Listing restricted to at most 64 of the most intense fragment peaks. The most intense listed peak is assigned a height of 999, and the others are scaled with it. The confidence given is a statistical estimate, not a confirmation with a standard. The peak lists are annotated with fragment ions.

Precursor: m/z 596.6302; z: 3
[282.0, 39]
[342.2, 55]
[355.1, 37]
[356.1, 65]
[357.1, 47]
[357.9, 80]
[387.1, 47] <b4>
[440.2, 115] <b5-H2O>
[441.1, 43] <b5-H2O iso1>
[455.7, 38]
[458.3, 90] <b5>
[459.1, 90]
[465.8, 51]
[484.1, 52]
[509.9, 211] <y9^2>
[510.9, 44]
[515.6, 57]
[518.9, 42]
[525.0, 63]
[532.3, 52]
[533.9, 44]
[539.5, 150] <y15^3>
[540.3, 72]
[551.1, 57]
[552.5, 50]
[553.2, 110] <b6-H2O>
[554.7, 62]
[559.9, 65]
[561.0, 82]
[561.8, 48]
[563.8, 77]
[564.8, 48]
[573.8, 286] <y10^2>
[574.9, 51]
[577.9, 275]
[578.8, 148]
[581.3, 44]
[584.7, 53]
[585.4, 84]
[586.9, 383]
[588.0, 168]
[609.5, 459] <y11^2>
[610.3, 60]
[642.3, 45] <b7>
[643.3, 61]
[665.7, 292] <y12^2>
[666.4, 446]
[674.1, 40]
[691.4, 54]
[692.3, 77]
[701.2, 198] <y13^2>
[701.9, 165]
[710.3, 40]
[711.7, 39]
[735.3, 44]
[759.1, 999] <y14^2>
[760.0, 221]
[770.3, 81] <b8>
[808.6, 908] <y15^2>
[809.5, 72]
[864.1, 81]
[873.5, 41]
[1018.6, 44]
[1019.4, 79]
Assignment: ATVDAIAKPNSDENTNK
Match confidence: highly likely, 90%
Elemental formula: C73H122N22O30
Calculated monoisotopic mass: 1786.8697 Da
Explained intensity: 49%
Backbone bonds with an ion: 7 of 16
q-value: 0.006
Protein match: Uncharacterized protein (KP509_37G060700, A0A8T2Q9V6)
Protein's organism: Ceratopteris richardii
Residues the ladder does not order: A1-T2, P9-K17

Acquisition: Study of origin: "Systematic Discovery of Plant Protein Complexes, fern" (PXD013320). The sample is from Ceratopteris richardii. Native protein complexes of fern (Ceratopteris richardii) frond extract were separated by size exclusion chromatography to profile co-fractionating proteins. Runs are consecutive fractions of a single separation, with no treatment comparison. Sample details: run type: fraction series; material: frond extract; extract: native extract, size exclusion chromatography. The protease here was trypsin. Acquired on Orbitrap Fusion. Expect fragment mass errors of up to 0.5 m/z.